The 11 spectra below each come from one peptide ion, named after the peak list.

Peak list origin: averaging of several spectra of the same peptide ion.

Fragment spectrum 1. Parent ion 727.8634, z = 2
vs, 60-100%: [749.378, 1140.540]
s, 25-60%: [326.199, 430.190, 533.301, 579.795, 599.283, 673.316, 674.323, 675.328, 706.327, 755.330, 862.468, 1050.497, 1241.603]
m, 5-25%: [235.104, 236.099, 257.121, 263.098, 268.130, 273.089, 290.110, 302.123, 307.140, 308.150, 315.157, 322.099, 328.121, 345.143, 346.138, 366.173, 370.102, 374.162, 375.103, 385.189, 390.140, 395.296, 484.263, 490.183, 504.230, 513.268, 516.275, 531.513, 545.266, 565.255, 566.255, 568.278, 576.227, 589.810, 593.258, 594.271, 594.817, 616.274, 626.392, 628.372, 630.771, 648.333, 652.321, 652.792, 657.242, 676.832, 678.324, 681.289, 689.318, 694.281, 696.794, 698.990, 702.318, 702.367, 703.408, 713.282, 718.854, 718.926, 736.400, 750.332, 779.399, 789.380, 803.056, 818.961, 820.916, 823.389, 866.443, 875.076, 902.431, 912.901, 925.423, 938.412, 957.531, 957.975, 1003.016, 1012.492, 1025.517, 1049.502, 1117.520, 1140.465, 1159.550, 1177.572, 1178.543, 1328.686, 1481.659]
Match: NVTN(+0.98)YITDIIC(+57.02)K (prob. 99%)
Residues whose order the peaks leave open: N1-V2, C11-K12
Interpreted peaks: 749.38 y6, 1140.54 y9, 1241.60 y10, 862.47 y7, 706.33 b6, 533.30 y4, 430.19 b4, 1025.52 y8, 718.85 precursor-H2O²⁺, 593.26 b5, 307.14 y2, 648.33 y5, 366.17 y6-H2O²⁺, 516.28 y4-NH3, 315.16 b3, 290.11 y2-NH3, 789.38 b7-H2O, 513.27 y8²⁺, 576.23 b5-NH3, 689.32 b6-NH3, 565.26 a5

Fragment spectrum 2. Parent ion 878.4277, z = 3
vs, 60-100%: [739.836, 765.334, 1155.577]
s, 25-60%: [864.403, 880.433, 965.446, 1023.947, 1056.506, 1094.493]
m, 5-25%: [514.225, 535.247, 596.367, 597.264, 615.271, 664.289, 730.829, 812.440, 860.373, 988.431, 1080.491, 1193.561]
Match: LLGALQSEEDVPGMVETVTEC(+57.02)LDK (prob. 90%)
Residues whose order the peaks leave open: L1-Q6, S7-E8, E9-D10, P12-M14, C21-K24
Interpreted peaks: 739.84 y13²⁺, 765.33 y6, 1155.58 b11, 1094.49 y9, 965.45 y8, 1056.51 b10, 864.40 y7, 664.29 y5, 1193.56 y10, 514.23 internal PGMVE, 535.25 y4, 596.37 b6, 730.83 y13-H2O²⁺, 812.44 b8, 615.27 internal PGMVET

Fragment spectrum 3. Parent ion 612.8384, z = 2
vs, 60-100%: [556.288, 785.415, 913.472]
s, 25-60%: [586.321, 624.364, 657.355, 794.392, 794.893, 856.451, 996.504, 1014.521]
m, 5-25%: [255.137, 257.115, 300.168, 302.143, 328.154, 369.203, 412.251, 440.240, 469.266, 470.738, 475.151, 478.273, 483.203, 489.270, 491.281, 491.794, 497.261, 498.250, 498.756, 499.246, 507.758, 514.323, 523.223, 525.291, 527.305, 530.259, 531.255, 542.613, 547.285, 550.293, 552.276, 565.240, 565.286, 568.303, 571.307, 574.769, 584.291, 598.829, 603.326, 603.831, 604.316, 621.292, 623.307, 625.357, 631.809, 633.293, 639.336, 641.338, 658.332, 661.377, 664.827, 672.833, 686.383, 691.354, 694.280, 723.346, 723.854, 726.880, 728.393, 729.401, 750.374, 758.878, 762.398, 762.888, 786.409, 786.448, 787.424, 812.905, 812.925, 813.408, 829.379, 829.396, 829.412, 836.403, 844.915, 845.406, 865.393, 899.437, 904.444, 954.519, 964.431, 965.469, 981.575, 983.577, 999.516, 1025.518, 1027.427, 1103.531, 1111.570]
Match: LPTGAGAAPSNLR (prob. 99%)
Residues whose order the peaks leave open: S10-R13
Interpreted peaks: 785.42 y8, 556.29 y12²⁺, 913.47 y10, 586.32 y5, 657.36 y6, 1014.52 y11, 856.45 y9, 996.50 y11-H2O, 786.41 y8 M+1, 498.76 y11-H2O²⁺, 639.34 b8, 603.83 precursor-H2O²⁺, 568.30 b7, 728.39 y7, 507.76 y11²⁺, 469.27 a6, 440.24 b5, 547.29 y12-H2O²⁺, 1111.57 y12, 497.26 b6, 489.27 y4, 499.25 y11-NH3²⁺, 412.25 a5, 604.32 precursor-NH3²⁺, 369.20 b4, 550.29 b7-H2O, 787.42 y8 M+2

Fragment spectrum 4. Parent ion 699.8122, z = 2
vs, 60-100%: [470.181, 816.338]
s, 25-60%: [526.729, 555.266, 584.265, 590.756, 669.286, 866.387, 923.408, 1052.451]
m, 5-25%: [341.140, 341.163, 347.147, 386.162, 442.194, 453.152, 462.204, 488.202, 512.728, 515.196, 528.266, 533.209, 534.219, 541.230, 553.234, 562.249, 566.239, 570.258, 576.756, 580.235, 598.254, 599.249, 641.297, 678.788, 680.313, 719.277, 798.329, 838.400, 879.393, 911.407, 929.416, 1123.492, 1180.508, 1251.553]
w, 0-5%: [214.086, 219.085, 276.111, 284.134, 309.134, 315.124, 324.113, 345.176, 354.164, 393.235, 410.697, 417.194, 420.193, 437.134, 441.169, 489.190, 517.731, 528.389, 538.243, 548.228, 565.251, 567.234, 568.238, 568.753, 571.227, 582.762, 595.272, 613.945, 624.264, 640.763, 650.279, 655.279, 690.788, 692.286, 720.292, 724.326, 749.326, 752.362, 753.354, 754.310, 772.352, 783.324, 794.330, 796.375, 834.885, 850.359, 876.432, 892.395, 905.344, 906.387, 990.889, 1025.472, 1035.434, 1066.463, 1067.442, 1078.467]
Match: NPEEIPWGEAGAE (prob. 99%)
Residues whose order the peaks leave open: N1-E3
Interpreted peaks: 470.18 b4, 816.34 y8, 1052.45 b9, 923.41 b8, 866.39 b7, 598.25 internal PWGEAG, 533.21 y6, 1180.51 b11, 1123.49 b10, 347.15 y4, 541.23 internal PWGEA, 798.33 y8-H2O, 680.31 b6, 341.14 b3, 719.28 y7, 838.40 a7, 566.24 b5-NH3, 534.22 y6 M+1, 929.42 y9, 599.25 internal PWGEAG M+1, 453.15 b4-NH3, 1251.55 b12, 911.41 y9-H2O, 515.20 y6-H2O, 1035.43 b9-NH3, 315.12 internal GEAG, 284.13 internal PW, 276.11 y3, 565.25 b5-H2O, 567.23 b5-NH3 M+1, 324.11 b3-NH3, 690.79 precursor-H2O²⁺, 906.39 b8-NH3, 720.29 y7 M+1

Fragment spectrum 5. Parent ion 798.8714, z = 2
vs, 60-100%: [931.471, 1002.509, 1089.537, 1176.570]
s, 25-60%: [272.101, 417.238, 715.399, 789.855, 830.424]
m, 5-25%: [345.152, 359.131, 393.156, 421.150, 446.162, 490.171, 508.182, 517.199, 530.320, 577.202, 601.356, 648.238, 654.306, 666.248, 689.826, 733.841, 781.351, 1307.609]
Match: MSAMSSATDNAIELR (prob. 99%)
Residues whose order the peaks leave open: M1-S2, E13-R15
Interpreted peaks: 1176.57 y11, 931.47 y8, 1089.54 y10, 1002.51 y9, 830.42 y7, 417.24 y3, 272.10 b3-H2O, 715.40 y6, 789.86 precursor-H2O²⁺, 530.32 y4, 1307.61 y12, 421.15 b4, 508.18 b5, 601.36 y5, 689.83 y13²⁺, 654.31 y12²⁺, 648.24 b7-H2O, 490.17 b5-H2O, 393.16 a4, 666.25 b7, 577.20 b6-H2O

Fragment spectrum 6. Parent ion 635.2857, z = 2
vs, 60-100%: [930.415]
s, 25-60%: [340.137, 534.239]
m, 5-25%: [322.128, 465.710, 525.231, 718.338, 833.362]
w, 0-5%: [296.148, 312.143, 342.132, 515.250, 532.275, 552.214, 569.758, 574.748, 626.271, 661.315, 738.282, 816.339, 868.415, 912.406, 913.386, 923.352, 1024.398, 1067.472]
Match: MAHPDGENATAR (prob. 99%)
Residues whose order the peaks leave open: N8-A9, A11-R12
Interpreted peaks: 930.42 y9, 340.14 b3, 534.24 y10²⁺, 718.34 y7, 833.36 y8, 525.23 y10-H2O²⁺, 465.71 y9²⁺, 322.13 b3-H2O, 569.76 y11²⁺, 626.27 precursor-H2O²⁺, 532.28 y5, 913.39 y9-NH3, 1067.47 y10, 912.41 y9-H2O, 552.21 b5, 738.28 b7, 312.14 a3, 515.25 y5-NH3, 923.35 b9, 1024.40 b10, 661.32 y6, 816.34 y8-NH3

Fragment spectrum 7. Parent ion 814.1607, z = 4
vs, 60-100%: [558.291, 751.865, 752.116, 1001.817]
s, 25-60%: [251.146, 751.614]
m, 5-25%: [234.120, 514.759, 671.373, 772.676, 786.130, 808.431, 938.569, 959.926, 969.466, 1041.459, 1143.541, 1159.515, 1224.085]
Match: LHPPGPLLLPHYSTADC(+57.02)QIDGYHIPANTR (prob. 90%)
Residues whose order the peaks leave open: L1-H2, P4-L9, P10-H11, S13-I19, G21-Y22, P25-R29
Interpreted peaks: 751.87 y27⁴⁺ M+1, 752.12 y27⁴⁺ M+2, 1001.82 y27³⁺, 558.29 y5, 751.61 y27⁴⁺, 251.15 b2, 671.37 y6, 808.43 y7, 514.76 y9²⁺, 959.93 y17²⁺, 969.47 y26³⁺, 938.57 b9, 772.68 y20³⁺, 1041.46 y18²⁺, 1143.54 y10

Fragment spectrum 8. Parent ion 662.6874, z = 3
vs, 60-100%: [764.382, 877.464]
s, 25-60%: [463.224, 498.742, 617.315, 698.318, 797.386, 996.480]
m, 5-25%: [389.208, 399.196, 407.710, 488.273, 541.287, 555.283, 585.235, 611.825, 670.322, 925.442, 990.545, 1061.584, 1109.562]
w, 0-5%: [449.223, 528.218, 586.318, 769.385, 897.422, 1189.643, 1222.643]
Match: MAHSTGLVQAILFEVVDR (prob. 99%)
Residues whose order the peaks leave open: M1-T5, V16-R18
Interpreted peaks: 764.38 y6, 877.46 y7, 698.32 b7, 996.48 b10, 617.32 y5, 498.74 b10²⁺, 797.39 b8, 463.22 b9²⁺, 990.55 y8, 488.27 y4, 1061.58 y9, 555.28 b11²⁺, 925.44 b9, 1109.56 b11, 389.21 y3, 611.83 b12²⁺, 585.24 b6, 670.32 a7, 399.20 b8²⁺, 1189.64 y10, 586.32 y10-H2O²⁺, 769.39 a8, 1222.64 b12, 528.22 b5

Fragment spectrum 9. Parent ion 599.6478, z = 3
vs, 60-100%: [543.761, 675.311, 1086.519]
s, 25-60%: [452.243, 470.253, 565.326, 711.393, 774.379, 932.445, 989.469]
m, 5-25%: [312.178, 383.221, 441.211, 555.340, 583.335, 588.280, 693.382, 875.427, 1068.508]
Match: PTLASIQPGGTVSFEHR (prob. 99%)
Residues whose order the peaks leave open: P1-A4, H16-R17
Interpreted peaks: 1086.52 y10, 675.31 y5, 543.76 y10²⁺, 989.47 y9, 774.38 y6, 470.25 b5, 565.33 b6-H2O, 711.39 b7, 932.45 y8, 452.24 b5-H2O, 583.34 b6, 588.28 y4, 383.22 b4, 875.43 y7, 312.18 y2, 693.38 b7-H2O, 441.21 y3, 1068.51 y10-H2O, 555.34 a6

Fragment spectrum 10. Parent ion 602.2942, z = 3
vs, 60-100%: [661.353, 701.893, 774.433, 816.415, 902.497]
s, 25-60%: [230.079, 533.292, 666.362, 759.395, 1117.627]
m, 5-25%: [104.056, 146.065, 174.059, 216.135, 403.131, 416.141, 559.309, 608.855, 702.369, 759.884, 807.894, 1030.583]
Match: (+42.01)-MNDADVSKQIQQMVR (prob. 99%)
Residues whose order the peaks leave open: Q12-R15
Interpreted peaks: 661.35 y5, 902.50 y7, 774.43 y6, 816.42 y14²⁺, 701.89 y12²⁺, 666.36 y11²⁺, 759.40 y13²⁺, 230.08 internal ND, 533.29 y4, 1117.63 y9, 174.06 b1, 146.07 a1, 559.31 y9²⁺, 216.14 internal SK, 403.13 b3, 416.14 internal NDAD, 104.06 M immonium, 608.86 y10²⁺, 807.89 y14-NH3²⁺, 1030.58 y8, 759.88 y13²⁺ M+1

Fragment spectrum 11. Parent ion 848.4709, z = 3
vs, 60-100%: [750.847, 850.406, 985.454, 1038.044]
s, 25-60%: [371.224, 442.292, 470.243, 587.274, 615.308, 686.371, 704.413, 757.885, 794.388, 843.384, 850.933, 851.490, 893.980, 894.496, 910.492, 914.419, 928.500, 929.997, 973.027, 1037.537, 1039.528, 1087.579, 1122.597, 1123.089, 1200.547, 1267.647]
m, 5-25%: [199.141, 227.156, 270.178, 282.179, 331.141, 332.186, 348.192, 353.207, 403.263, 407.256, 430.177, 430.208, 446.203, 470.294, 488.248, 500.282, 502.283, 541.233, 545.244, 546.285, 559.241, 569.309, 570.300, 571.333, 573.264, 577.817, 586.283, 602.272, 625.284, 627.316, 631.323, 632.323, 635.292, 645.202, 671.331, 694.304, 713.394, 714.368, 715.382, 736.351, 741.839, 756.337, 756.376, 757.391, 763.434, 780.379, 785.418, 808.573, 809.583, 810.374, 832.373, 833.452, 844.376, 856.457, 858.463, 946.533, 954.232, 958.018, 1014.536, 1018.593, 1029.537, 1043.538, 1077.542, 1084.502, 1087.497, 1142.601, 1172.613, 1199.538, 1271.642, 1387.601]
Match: LSVAVESAAALTYLHAIEPPVVHR (prob. 90%)
Residues whose order the peaks leave open: L1-V3, A10-L14, H15-A16, P19-R24
Interpreted peaks: 1038.04 y19²⁺ M+1, 1123.09 y21²⁺ M+1, 928.50 y8-H2O, 894.50 y16²⁺ M+1, 371.22 b4, 1037.54 y19²⁺, 973.03 y18²⁺, 704.41 y6, 1122.60 y21²⁺, 442.29 a5, 757.89 y13-NH3²⁺, 893.98 y16²⁺, 686.37 b7, 757.39 b8, 470.29 b5, 270.18 internal VAV, 569.31 y10-NH3²⁺, 833.45 y7, 946.53 y8, 858.46 y15²⁺, 500.28 y9-H2O²⁺, 577.82 y10²⁺, 282.18 b3-H2O, 353.21 b4-H2O

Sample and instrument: Species sampled: Zea mays. Precursors were fragmented using CID.